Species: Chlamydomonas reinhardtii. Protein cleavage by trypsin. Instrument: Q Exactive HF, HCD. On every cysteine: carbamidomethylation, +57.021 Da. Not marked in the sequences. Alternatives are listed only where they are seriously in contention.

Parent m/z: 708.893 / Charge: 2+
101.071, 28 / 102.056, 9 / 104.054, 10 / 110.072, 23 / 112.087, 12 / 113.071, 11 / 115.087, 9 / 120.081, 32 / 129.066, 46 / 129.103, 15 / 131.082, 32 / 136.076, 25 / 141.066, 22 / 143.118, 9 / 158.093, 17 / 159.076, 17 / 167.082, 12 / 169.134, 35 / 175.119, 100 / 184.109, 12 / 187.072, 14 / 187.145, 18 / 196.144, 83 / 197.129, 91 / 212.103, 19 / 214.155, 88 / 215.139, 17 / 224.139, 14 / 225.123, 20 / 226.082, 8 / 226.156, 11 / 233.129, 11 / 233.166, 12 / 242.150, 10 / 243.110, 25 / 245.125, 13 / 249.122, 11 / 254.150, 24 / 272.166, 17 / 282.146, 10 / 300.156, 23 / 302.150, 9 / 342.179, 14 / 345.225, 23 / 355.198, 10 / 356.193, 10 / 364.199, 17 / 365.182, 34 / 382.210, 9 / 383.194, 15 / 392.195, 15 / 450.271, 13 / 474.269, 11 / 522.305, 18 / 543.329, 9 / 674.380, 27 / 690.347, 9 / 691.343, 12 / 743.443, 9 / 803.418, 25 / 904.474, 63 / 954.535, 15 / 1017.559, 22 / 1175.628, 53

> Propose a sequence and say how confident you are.
QIGTITESIEAVR
Reliability: confident, 99%

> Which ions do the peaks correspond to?
175.119 [y1], 345.225 [y3], 474.269 [y4], 674.380 [y6], 803.418 [y7], 904.474 [y8], 1017.559 [y9], 1175.628 [y11], 242.150 [b2], 158.093 [y1-NH3], 224.139 [b2-H2O], 225.123 [b2-NH3], 282.146 [b3-NH3], 382.210 [b4-H2O], 383.194 [b4-NH3], 101.071 [a1], 214.155 [a2], 300.156 [int(EAV)], 102.056 [Imm-E], 112.087 [Imm-R-NH3]